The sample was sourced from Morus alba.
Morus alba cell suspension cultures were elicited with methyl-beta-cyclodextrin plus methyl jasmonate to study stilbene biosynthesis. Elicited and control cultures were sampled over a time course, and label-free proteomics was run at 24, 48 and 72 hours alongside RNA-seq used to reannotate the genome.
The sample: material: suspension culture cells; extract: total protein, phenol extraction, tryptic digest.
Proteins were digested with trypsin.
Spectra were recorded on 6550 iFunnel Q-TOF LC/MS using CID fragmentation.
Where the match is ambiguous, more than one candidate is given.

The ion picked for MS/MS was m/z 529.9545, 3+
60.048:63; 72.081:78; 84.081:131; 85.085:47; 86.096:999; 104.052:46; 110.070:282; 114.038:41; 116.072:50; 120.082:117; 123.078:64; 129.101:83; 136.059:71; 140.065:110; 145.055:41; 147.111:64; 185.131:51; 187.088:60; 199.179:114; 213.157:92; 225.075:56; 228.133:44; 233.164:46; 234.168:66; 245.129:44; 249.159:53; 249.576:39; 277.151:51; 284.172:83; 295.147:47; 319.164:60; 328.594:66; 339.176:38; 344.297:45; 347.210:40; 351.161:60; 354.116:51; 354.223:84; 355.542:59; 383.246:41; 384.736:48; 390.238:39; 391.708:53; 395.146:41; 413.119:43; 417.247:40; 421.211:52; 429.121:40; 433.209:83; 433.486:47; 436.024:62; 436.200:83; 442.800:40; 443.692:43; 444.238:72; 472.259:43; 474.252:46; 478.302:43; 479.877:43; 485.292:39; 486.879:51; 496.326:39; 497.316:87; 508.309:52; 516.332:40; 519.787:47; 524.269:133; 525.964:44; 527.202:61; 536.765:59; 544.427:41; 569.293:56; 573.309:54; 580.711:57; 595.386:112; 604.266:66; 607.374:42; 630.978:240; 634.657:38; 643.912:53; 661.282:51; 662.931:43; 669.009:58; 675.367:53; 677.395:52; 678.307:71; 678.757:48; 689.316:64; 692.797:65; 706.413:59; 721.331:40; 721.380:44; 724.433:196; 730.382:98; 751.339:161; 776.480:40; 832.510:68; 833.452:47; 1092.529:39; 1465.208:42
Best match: KDSLC[+57.0215]FIEVIVHK [99%]
Share of listed intensity explained: 39%
Backbone bonds with an ion: 10 of 12
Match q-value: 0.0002
Ions assigned:
* 72.081 = V immonium
* 84.081 = K-NH3 immonium
* 86.096 = L/I immonium
* 110.070 = H immonium
* 120.082 = F immonium
* 129.101 = y1-H2O
* 147.111 = y1
* 284.172 = y2
* 383.246 = y3
* 444.238 = b4
* 496.326 = y4
* 524.269 = precursor-NH3^3
* 595.386 = y5
* 604.266 = b5
* 706.413 = y6-H2O
* 721.380 = b12^2
* 724.433 = y6
* 730.382 = y12^2
* 751.339 = b6
* 1092.529 = b9